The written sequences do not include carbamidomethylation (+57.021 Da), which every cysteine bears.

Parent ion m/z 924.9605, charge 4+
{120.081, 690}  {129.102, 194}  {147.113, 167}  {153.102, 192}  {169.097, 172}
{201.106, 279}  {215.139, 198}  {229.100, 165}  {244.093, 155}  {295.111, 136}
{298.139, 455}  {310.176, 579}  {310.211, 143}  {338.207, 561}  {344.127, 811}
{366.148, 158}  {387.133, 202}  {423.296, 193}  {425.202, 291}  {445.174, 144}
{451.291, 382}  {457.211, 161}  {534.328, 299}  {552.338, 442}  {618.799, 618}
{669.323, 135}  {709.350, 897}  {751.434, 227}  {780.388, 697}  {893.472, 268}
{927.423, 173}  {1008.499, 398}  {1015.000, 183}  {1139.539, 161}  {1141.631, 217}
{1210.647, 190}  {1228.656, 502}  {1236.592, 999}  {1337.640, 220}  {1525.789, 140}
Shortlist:
1. [Gln->pyro-Glu]-QLLLTQADKFSPAEVEQM[Oxidation]FALTPMDLAGNIDYK 0.99
Mods: cyclisation to pyroglutamate on the N-terminus and oxidation on M18
Formula: C166H258N38O53S2
Bond coverage: 18 of 32
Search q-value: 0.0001
From protein: Myosin regulatory light chain 2, atrial isoform (MYL7, Q01449)
Taxon: Homo sapiens
Observed mass: 3695.813 Da
Stretches of unproven order: Q1-L3, Q6-A7, D8-F10, P12-E14, V15-M18, F19-L21, G28-I30
Fragment matches: 147.11 is y1 | 310.18 is y2 | 425.20 is y3 | 709.35 is y6 | 780.39 is y7 | 893.47 is y8 | 1008.50 is y9 | 1139.54 is y10 | 1236.59 is y11 | 618.80 is y11(2+) | 1337.64 is y12 | 669.32 is y12(2+) | 338.21 is b3 | 451.29 is b4 | 552.34 is b5 | 751.43 is b7 | 1141.63 is b10 | 1228.66 is b11 | 1525.79 is b14 | 1015.00 is b18(2+) | 129.10 is y1-H2O | 534.33 is b5-H2O | 1210.65 is b11-H2O | 310.21 is a3 | 423.30 is a4 | 169.10 is internal PA | 201.11 is internal PM-CO | 215.14 is internal LT | 229.10 is internal PM | 295.11 is internal M[Oxidation]F | 298.14 is internal PAE | 344.13 is internal PMD | 366.15 is internal M[Oxidation]FA | 445.17 is internal TPMD | 457.21 is internal PMDL | 120.08 is imm F

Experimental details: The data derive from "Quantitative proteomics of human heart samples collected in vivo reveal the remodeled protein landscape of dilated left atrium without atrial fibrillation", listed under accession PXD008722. Species of origin: Homo sapiens. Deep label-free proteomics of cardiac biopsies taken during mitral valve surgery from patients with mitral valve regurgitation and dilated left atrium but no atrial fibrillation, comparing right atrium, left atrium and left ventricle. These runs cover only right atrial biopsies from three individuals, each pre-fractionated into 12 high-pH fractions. Sample details: material: right atrium biopsy; clinical group: mitral valve regurgitation; fraction: 4. Proteins were subjected to digestion with trypsin. Instrument and fragmentation method: Q Exactive, HCD.